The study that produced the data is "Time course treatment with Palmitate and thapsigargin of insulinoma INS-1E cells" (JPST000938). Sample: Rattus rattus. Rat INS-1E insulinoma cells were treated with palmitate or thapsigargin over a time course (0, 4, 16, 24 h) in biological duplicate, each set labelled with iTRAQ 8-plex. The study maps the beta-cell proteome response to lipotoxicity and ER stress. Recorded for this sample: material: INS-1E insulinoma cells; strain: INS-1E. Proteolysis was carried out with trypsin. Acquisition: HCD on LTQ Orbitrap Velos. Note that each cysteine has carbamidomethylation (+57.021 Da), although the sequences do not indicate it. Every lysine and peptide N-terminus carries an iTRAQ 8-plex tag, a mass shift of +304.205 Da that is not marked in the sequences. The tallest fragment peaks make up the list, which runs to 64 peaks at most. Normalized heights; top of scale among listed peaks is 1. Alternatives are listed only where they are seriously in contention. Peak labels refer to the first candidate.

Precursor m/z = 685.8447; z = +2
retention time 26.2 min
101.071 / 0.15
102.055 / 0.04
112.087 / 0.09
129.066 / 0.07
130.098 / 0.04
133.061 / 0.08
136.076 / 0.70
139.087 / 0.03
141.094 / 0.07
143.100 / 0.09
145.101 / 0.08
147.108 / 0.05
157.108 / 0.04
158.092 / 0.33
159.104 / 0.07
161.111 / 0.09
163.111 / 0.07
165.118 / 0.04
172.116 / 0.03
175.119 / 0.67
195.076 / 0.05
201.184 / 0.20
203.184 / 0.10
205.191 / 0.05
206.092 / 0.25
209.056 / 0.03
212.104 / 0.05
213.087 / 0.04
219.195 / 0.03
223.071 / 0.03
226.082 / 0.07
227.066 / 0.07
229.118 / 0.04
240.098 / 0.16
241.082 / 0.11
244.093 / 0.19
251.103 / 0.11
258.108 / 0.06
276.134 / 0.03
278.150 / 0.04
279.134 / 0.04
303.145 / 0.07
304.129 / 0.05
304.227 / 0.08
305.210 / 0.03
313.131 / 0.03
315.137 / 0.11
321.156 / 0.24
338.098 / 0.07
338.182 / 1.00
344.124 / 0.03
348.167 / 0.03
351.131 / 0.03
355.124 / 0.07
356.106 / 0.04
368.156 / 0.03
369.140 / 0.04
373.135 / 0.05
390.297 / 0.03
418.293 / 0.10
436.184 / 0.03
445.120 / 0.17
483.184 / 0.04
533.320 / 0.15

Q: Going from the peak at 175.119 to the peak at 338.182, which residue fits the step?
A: The step is 163.063; tyrosine (Y) has residue mass 163.063 and matches it.

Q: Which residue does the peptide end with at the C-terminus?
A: R, that is, arginine.

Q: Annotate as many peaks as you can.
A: y1 (175.119) | y2 (338.182) | b1 (418.293) | b2 (533.320) | y1-H2O (157.108) | y1-NH3 (158.092) | y2-NH3 (321.156) | y3-NH3 (436.184) | a1 (390.297) | internal-QE-H2O (240.098) | internal-DQ (244.093) | internal-QE (258.108) | internal-DQE-H2O (355.124) | internal-DQE (373.135) | immonium Q (101.071) | immonium E (102.055) | immonium R-NH3 (112.087) | immonium Y (136.076) | tag ion (305.210)

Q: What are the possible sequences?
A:
1) LDQEQDYR (confidence 99%)

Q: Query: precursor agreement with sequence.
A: The deviation from the calculated m/z of 685.8463 is -2.3 ppm.

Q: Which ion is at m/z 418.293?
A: mz=418.293; ion=b1; description=the first residue (L), charge 1+

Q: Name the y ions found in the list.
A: y1 and y2.